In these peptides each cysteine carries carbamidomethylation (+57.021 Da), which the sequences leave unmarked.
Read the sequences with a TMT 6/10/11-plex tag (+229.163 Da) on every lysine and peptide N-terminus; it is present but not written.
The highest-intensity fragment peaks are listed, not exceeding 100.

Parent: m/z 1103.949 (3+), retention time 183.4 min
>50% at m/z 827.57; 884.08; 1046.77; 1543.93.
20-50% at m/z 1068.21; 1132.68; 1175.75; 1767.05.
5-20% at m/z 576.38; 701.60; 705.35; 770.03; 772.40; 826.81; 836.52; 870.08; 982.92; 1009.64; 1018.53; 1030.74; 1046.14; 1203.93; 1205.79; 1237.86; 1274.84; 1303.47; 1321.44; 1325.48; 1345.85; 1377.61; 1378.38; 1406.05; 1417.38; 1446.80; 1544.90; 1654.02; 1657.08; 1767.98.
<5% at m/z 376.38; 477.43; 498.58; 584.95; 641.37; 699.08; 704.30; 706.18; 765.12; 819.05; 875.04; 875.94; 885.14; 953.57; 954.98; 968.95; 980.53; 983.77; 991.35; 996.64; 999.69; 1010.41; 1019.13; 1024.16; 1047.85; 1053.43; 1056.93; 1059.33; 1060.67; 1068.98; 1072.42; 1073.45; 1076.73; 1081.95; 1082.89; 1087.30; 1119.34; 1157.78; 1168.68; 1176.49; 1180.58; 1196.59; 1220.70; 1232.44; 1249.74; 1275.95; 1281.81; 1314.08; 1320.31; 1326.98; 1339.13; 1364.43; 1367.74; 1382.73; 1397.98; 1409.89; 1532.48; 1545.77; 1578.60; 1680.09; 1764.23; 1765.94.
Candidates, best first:
  NKPQQNLQEDLPTAVEPLMEVTK - 0.99
Modifications: only the fixed ones; Monoisotopic mass: 3308.8259 Da; Matched intensity: 70%; Source protein: PHD finger protein 3 (PHF3, Q92576); Measured neutral mass: 3308.825 Da; Order not shown by the fragments: N1-K2, P3-N6, P17-L18
Peak assignments: 827.57: b10++ | 884.08: b11++ | 1046.77: y7+ | 1543.93: y12+ | 1132.68: b16++ | 1068.21: b15++ | 1175.75: y8+ | 1767.05: b11+ | 1274.84: y9+ | 1009.64: b14-H2O++ | 1018.53: b14++ | 705.35: y4+ or b8++ | 1657.08: y13+ | 1237.86: b18++ | 770.03: b9++ | 982.92: b13++ | 1446.80: y11+ | 1544.90: y12+ 13C | 1303.47: b19++ | 1654.02: b10+ | 1417.38: b21++ | 701.60: b2+ | 836.52: y5+ | 1345.85: y10+ | 1767.98: b11+ 13C | 576.38: y3+ | 1281.81: b7+ | 376.38: y1+ | 477.43: y2+ | 1275.95: y9+ 13C | 1409.89: b8+ | 1157.78: y8-H2O+ | 1047.85: y7+ 13C | 1168.68: b6+

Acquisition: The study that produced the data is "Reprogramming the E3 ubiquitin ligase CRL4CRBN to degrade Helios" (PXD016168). Species sampled: Homo sapiens. Sample conditions: run type: fraction series; strain: Jurkat; material: cells; health: T-cell acute lymphoblastic leukemia cell line; time: 4 hours; tmt channels: vehicle (DMSO) x3, ALV1 1 µM, ALV2 1 µM; fraction: 20. Proteins were subjected to digestion with trypsin. Mass spectrometer: Orbitrap Fusion Lumos. Fragmentation method: CID. Expect fragment mass errors of up to 0.5 m/z.